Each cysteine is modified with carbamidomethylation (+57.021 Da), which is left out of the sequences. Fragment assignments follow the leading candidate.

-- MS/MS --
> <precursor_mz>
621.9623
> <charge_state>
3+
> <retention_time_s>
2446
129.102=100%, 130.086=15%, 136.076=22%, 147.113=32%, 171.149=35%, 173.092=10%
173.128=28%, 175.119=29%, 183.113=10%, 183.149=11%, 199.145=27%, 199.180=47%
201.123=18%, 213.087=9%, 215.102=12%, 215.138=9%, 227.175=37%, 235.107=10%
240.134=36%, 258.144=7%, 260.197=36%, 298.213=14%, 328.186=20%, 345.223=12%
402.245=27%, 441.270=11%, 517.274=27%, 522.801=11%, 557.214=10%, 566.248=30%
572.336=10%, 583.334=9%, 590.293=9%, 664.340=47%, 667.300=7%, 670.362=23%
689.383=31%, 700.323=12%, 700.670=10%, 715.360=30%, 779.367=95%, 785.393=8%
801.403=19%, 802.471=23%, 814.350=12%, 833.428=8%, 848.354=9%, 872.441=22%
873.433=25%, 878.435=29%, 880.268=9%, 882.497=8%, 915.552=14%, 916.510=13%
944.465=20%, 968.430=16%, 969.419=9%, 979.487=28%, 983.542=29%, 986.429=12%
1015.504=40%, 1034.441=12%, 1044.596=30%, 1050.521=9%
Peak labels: y(1) (175.119), y(3) (402.245), y(4) (517.274), y(5) (664.340), y(6) (779.367), y(7) (878.435), y(8) (979.487), y(9) (1050.521), b(2) (258.144), b(7) (814.350), b(2)-H2O (240.134), b(6)-H2O (667.300), b(9)-H2O (968.430), b(9)-NH3 (969.419)
Best match: EKPDTNEATVDFDVQR (confidence 99%)
Mods: none
Formula: C78H122N22O31
Looks chimeric with: VVELIGKEDIK [z=2] - y(1) (147.113), b(2) (199.145), y(2) (260.197), b(3) (328.186), b(4) (441.270), y(6) (689.383), y(8) (915.552), b(9) (983.542), y(9) (1044.596)

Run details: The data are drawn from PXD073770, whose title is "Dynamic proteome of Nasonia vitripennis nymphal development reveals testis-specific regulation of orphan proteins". The origin of the sample is Nasonia vitripennis. Protein cleavage by trypsin. Acquired on Q Exactive HF.